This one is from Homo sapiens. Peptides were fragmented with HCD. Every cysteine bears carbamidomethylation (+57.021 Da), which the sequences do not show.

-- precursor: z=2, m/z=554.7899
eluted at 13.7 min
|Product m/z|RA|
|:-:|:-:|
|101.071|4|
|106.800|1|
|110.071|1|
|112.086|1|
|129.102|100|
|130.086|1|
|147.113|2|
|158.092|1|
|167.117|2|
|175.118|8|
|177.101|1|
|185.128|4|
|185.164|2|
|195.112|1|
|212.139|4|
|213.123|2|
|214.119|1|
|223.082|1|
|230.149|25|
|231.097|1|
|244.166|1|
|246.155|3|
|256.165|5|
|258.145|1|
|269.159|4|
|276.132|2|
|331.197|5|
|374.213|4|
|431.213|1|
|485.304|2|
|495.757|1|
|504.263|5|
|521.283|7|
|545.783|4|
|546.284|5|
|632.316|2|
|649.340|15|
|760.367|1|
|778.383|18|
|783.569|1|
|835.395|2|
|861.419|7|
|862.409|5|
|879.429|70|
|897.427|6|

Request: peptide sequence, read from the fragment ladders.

For precursor m/z 554.7899 and charge 2+: neutral mass 1107.565 Da.

Here is the y series, read from the C-terminus and starting from water plus a proton (19.018):
y1 175.118: +156.100 = R
y2 246.155: +71.037 = A
y3 374.213: +128.058 = Q
y4 521.283: +147.070 = F
y5 649.340: +128.057 = Q
y6 778.383: +129.043 = E
y7 879.429: +101.046 = T
Between the last y ion and the whole peptide (MH+): 229.14 = maybe K + T; order not shown

b series | from N-terminus | start H+ (1.007):
b2 230.149: +229.142 = maybe K + T; order not shown
b3 331.197: +101.048 = T

So far the sequence reads [gap 229.142]TEQFQAR, with masses in place of the unread parts.

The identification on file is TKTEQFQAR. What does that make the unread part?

229.142 Da is TK, whose residues add up to 229.143.
Total: 1107.567 Da calculated, 1107.565 Da from the precursor.

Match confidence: almost certain
Annotation: y1 +R 175.118 | y2 +A 246.155 | y3 +Q 374.213 | y4 +F 521.283 | y5 +Q 649.340 | y6 +E 778.383 | y7 +T 879.429 | y8++ +K 504.263 | b2 +TK 230.149 | b3 +T 331.197 | y1-NH3 158.092 | y5-NH3 632.316 | y6-H2O 760.367 | y7-H2O 861.419 | y7-NH3 862.409 | y7-H2O++ 431.213 | y8-NH3++ 495.757 | b2-H2O 212.139 | b2-NH3 213.123 | prec-H2O++ 545.783 | internal TE 231.097 | internal QF 276.132 | immonium Q 101.071 | immonium R-NH3 112.086 | prec-H2O++ isotope 546.284